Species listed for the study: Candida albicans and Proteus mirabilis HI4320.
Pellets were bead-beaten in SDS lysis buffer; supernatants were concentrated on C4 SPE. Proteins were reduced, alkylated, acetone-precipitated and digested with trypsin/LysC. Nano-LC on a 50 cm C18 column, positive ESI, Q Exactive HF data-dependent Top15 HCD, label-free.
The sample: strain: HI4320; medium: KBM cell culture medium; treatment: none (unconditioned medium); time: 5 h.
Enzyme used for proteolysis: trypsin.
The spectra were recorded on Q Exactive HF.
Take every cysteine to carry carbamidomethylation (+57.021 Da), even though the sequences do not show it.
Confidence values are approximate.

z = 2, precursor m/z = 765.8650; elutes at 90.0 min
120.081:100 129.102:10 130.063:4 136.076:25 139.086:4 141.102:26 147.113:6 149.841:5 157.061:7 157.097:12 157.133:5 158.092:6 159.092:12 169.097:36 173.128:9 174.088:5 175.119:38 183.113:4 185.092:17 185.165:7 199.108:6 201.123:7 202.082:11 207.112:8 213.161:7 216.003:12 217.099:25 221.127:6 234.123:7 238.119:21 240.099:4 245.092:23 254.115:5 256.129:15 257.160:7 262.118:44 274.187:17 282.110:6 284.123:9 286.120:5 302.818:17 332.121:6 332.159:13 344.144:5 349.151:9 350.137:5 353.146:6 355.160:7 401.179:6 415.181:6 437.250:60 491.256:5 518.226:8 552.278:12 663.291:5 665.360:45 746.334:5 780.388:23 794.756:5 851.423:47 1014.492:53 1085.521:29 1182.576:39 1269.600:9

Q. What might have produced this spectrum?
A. FNSPAYADIDYVR
Probability: 99%

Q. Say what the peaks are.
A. {"120.081": "F immonium", "136.076": "Y immonium", "141.102": "int PA-CO", "157.097": "int SP-CO", "158.092": "y1-NH3", "169.097": "int PA", "174.088": "int NS-CO", "175.119": "y1", "185.092": "int SP", "202.082": "int NS", "234.123": "a2", "238.119": "int SPA-H2O", "245.092": "b2-NH3", "256.129": "int SPA", "257.160": "y2-NH3", "262.118": "b2", "274.187": "y2", "332.121": "b3-NH3", "332.159": "int PAY", "344.144": "int DID", "349.151": "b3", "350.137": "int YAD", "415.181": "int ADID", "437.250": "y3", "518.226": "int PAYAD", "552.278": "y4", "665.360": "y5", "780.388": "y6", "851.423": "y7", "1014.492": "y8", "1085.521": "y9", "1182.576": "y10", "1269.600": "y11"}

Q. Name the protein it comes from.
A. Exported protein (PMI1017, B4ETI9, Proteus mirabilis), residues 339 to 351.